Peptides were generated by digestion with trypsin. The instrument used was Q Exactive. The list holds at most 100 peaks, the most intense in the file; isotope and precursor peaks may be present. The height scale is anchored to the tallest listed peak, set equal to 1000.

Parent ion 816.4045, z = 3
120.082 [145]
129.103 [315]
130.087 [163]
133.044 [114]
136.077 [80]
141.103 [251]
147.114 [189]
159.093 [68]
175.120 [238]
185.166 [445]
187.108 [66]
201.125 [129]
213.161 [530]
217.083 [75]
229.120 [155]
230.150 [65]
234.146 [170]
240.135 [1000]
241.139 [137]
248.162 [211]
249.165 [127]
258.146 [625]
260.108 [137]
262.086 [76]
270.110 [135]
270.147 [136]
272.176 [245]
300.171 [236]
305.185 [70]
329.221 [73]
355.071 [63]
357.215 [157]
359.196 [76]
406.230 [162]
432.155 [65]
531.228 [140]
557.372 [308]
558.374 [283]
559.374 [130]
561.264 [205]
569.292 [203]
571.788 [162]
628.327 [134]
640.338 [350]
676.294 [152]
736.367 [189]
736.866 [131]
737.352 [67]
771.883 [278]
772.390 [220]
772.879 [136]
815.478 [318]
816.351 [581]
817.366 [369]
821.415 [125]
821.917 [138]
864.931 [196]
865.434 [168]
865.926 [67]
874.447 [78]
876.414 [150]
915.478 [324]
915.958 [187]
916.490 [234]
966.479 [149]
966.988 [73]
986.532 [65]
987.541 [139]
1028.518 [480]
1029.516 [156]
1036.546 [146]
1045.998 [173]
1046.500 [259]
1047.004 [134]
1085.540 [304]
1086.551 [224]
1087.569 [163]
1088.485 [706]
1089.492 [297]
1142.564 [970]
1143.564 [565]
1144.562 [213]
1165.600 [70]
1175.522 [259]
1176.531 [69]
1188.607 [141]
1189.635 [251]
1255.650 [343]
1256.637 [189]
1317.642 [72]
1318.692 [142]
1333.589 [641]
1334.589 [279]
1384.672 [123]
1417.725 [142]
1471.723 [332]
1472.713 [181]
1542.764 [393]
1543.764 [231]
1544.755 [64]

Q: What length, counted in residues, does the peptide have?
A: It has 25 residues.

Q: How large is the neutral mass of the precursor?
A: M = (m/z − 1.00728) × 3 = 2446.192 Da.

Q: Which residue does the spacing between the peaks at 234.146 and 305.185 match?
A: The gap amounts to 71.039; the matching residue is alanine (A) at residue mass 71.037.

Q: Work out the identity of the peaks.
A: 129.103 [y1-H2O] | 130.087 [y1-NH3] | 133.044 [C(cam) immonium] | 136.077 [Y immonium] | 147.114 [y1] | 185.166 [int IV-CO] | 187.108 [int SV] | 201.125 [int SI] | 213.161 [int IV] | 217.083 [int SE] | 230.150 [a3] | 234.146 [y2] | 240.135 [b3-H2O] | 241.139 [b3-H2O 13C] | 258.146 [b3] | 260.108 [int VC[Carbamidomethyl]] | 262.086 [int C[Carbamidomethyl]T] | 305.185 [y3] | 329.221 [a4] | 357.215 [b4] | 359.196 [int TSVA] | 406.230 [y4] | 569.292 [y5] | 571.788 [y12++] | 628.327 [y13++] | 640.338 [y6] | 736.367 [y15++] | 736.866 [y15++ 13C] | 771.883 [y16++] | 772.390 [y16++ 13C] | 821.415 [y17++] | 821.917 [y17++ 13C] | 864.931 [y18++] | 865.434 [y18++ 13C] | 874.447 [y8] | 1028.518 [y10] | 1029.516 [y10 13C] | 1045.998 [y21++] | 1046.500 [y21++ 13C] | 1047.004 [y21++ 13C2] | 1085.540 [y11] | 1086.551 [y11 13C] | 1142.564 [y12] | 1143.564 [y12 13C] | 1144.562 [y12 13C2] | 1255.650 [y13] | 1471.723 [y15] | 1542.764 [y16] | 1543.764 [y16 13C] | 1544.755 [y16 13C2]

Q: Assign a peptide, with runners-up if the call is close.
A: GSIVC[Carbamidomethyl]TTSVASEIGGPGPHAYTASK (99%)